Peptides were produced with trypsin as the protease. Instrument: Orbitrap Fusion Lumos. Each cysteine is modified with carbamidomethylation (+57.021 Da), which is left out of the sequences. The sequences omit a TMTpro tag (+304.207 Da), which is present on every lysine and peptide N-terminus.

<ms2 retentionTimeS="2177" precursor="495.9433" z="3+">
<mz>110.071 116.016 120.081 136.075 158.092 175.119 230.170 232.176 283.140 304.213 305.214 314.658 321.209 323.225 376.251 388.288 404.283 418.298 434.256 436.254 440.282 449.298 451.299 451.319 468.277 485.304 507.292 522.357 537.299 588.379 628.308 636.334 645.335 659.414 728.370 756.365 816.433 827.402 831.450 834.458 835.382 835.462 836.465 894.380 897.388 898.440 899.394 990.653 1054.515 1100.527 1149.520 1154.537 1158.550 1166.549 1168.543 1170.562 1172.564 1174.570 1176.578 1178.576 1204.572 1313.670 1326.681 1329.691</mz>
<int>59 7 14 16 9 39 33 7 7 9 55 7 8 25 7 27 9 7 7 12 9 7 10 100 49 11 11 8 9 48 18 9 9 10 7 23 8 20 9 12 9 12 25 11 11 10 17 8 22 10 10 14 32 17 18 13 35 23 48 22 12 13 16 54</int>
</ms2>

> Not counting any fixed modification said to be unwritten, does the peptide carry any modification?
No, there is none to report.

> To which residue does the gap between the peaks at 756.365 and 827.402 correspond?
A gap of 71.037 fits alanine (A), residue mass 71.037.

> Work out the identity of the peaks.
  451.32 y1 +K
  588.38 y2 +H
  659.41 y3 +A
  468.28 b1 +Y
  628.31 b2 +C
  756.37 b3 +Q
  827.40 b4 +A
  898.44 b5 +A
  440.28 a1
  728.37 a3
  110.07 H immonium
  136.08 Y immonium
  305.21 cleaved tag

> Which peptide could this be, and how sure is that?
YCQAAHK (prob. 99%)

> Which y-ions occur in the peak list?
y1, y2 and y3.

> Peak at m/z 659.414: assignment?
The peak at m/z 659.414 is the ion y3, which here means the last 3 residues (AHK), charge 1+.